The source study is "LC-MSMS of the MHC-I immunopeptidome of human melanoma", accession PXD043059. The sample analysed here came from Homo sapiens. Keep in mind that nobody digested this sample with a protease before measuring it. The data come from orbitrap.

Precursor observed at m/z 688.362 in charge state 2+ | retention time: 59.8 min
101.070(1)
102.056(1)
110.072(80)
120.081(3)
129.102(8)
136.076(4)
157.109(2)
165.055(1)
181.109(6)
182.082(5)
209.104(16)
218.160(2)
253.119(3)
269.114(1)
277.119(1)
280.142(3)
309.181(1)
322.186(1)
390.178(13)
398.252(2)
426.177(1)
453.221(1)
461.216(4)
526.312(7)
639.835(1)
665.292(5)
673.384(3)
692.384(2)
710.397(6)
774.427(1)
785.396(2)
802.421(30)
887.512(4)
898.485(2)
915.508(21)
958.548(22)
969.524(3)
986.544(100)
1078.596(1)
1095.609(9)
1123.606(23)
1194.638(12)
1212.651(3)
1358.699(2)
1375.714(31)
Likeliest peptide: RQIQFEIAHAY, 99%
Modified residues: none
Molecular formula: C63H94N18O17
Monoisotopic mass: 1374.7044 Da
Bonds covered: 8 of 10
Protein match: KIF-binding protein (KIFBP, Q96EK5)
Protein's organism: Homo sapiens
Residues whose order the peaks leave open: R1-I3
Peak identities: 101.070 = immonium Q | 102.056 = immonium E | 110.072 = immonium H | 120.081 = immonium F | 136.076 = immonium Y | 181.109 = internal-AH-CO | 182.082 = y1 | 209.104 = internal-AH | 253.119 = y2 | 277.119 = internal-FE | 280.142 = internal-AHA | 322.186 = internal-IAH | 390.178 = y3 | 398.252 = b3 | 461.216 = y4 | 526.312 = b4 | 673.384 = b5 | 774.427 = a6 | 785.396 = b6-NH3 | 802.421 = b6 | 887.512 = a7 | 898.485 = b7-NH3 | 915.508 = b7 | 958.548 = a8 | 969.524 = b8-NH3 | 986.544 = b8 | 1095.609 = a9 | 1123.606 = b9 | 1194.638 = b10 | 1375.714 = precursor